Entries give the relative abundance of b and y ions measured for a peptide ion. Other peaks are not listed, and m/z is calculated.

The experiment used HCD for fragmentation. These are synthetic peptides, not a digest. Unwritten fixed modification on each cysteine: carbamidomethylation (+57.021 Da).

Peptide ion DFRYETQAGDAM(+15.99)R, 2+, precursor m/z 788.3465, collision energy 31
175.119 15 y1
393.191 25 y3
419.204 10 b3
711.310 5 b5
730.833 100 y12²⁺
1068.474 5 b9
1183.501 30 b10

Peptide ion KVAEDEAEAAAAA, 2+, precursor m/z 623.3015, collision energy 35
161.092 85 y2
228.171 8 b2
232.129 11 y3
299.208 5 b3
303.166 3 y4
372.182 8 b7²⁺
428.250 9 b4
436.703 45 b8²⁺
472.222 89 b9²⁺
507.741 26 b10²⁺
543.277 11 b5
578.778 4 b12²⁺
672.320 15 b6
743.357 30 b7
872.400 84 b8
943.437 100 b9
1014.474 66 b10
1085.511 23 b11

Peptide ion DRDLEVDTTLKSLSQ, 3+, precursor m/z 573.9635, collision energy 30
147.076 100 y1
234.108 37 y2
315.148 4 b5²⁺
364.682 4 b6²⁺
387.162 7 b3
472.720 6 b8²⁺
500.246 25 b4
562.320 36 y5
629.289 89 b5
675.404 35 y6
687.349 22 b12²⁺
728.357 30 b6
743.891 8 b13²⁺
776.451 24 y7
843.384 40 b7
877.499 11 y8
944.432 10 b8
992.526 8 y9
1045.480 6 b9
1158.564 16 b10

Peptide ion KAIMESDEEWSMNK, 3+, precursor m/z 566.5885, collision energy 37
131.081 3 y2²⁺
147.113 46 y1
200.139 16 b2
261.156 84 y2
313.223 34 b3
392.196 37 y3
444.264 37 b4
462.200 4 y7²⁺
479.228 100 y4
573.307 30 b5
660.339 14 b6
665.308 77 y5
775.365 49 b7
794.350 20 y6
904.408 32 b8
923.393 6 y7
1033.451 13 b9

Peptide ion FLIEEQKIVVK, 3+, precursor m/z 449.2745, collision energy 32
147.113 85 y1
173.128 11 y3²⁺
246.181 50 y2
261.160 52 b2
345.250 33 y3
374.244 5 b3
422.269 10 y7²⁺
458.334 33 y4
486.790 58 y8²⁺
543.332 100 y9²⁺
586.429 29 y5
599.874 20 y10²⁺
714.487 27 y6
843.530 75 y7
972.572 81 y8

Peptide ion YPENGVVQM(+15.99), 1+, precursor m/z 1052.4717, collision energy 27
166.053 38 y1
294.112 90 y2
393.180 70 y3
504.209 24 b4
549.270 12 y5
561.230 22 b5
660.299 100 b6
759.367 86 b7
887.426 22 b8
889.408 22 y8

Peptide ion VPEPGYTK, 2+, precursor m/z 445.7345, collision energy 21
197.128 5 b2
248.160 1 y2
326.171 4 b3
396.200 100 y7²⁺
565.298 16 y5
694.341 8 y6
791.393 14 y7

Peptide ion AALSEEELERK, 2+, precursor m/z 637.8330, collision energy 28
143.081 19 b2
147.113 5 y1
256.166 20 b3
303.214 19 y2
343.198 10 b4
402.217 2 y6²⁺
432.257 10 y3
466.738 5 y7²⁺
472.240 4 b5
510.254 55 y8²⁺
545.341 15 y4
564.780 3 b10²⁺
566.796 100 y9²⁺
601.283 3 b6
602.314 31 y10²⁺
674.383 22 y5
730.325 4 b7
803.426 37 y6
843.409 2 b8
932.468 36 y7
972.452 2 b9
1019.500 83 y8
1128.553 5 b10
1132.584 18 y9

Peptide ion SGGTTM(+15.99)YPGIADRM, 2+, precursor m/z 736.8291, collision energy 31
145.061 2 b2
202.082 4 b3
303.130 4 b4
306.159 8 y2
404.178 2 b5
421.186 5 y3
461.726 2 y8²⁺
492.223 18 y4
551.213 4 b6
585.768 2 y10²⁺
605.308 2 y5
662.329 10 y6
714.276 3 b7
759.382 100 y7
922.445 31 y8
1069.480 11 y9
1170.528 7 y10

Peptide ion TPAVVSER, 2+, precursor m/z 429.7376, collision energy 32
175.119 12 y1
199.108 18 b2
270.145 19 b3
304.162 2 y2
369.213 3 b4
379.214 38 y7²⁺
391.194 19 y3
490.262 57 y4
589.330 64 y5
660.367 100 y6
757.420 14 y7

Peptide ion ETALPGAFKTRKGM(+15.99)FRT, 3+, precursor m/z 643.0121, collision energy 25
120.066 1 y1
231.098 4 b2
302.135 17 b3
415.219 5 b4
708.382 4 y12²⁺
756.909 100 y13²⁺
813.451 7 y14²⁺
848.969 12 y15²⁺